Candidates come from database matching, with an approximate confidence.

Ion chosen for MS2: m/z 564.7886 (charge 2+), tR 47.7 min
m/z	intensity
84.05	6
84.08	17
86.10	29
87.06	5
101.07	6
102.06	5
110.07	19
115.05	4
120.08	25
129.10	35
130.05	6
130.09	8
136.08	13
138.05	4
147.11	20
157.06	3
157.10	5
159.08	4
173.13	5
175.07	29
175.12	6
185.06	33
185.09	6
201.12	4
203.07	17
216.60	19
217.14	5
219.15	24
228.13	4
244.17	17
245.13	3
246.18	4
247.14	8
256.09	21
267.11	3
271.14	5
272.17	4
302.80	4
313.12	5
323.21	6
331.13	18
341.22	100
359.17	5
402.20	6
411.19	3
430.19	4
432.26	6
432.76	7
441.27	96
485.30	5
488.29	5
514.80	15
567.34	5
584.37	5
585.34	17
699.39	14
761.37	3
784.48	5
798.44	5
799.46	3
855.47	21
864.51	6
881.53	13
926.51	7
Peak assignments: 147.11 y1 +K, 244.17 y2 +P, 341.22 y3 +P, 488.29 y4 +F, 585.34 y5 +P, 699.39 y6 +N, 798.44 y7 +V, 855.47 y8 +G, 926.51 y9 +A, 203.07 b2 +DS, 331.13 b4 +AG, 430.19 b5 +V, 129.10 y1-H2O, 130.09 y1-NH3, 323.21 y3-H2O, 185.06 b2-H2O, 256.09 b3-H2O, 313.12 b4-H2O, 175.07 a2, 402.20 a5, 157.10 internal-GV, 159.08 internal-SA, 217.14 internal-PF-CO, 228.13 internal-AGV, 245.13 internal-PF, 271.14 internal-GVN, 359.17 internal-NPF, 84.08 K-NH3 immonium, 87.06 N immonium, 120.08 F immonium
Peptide matches:
1) DSAGVNPFPPK: secure
Mods: none | Calculated mass: 1127.5611 Da | Precursor mass error: +1.3 ppm | Backbone bonds with an ion: 9 of 10 | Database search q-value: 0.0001 | Protein match: Protein PRRC2A (Prrc2a, Q7TSC1) | Position in protein: 1545-1555

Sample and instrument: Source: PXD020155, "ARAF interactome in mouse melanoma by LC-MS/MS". Taxon: Mus musculus. Conditions of this sample: strain: NRAS-mutated mouse melanoma cells; material: cultured melanoma cells; medium: HAM F-12 with 10% fetal bovine serum; extract: anti-ARAF immunoprecipitation, on-bead tryptic digest. The digestion used trypsin. Fragmentation was carried out by HCD, with Q Exactive HF-X as the instrument.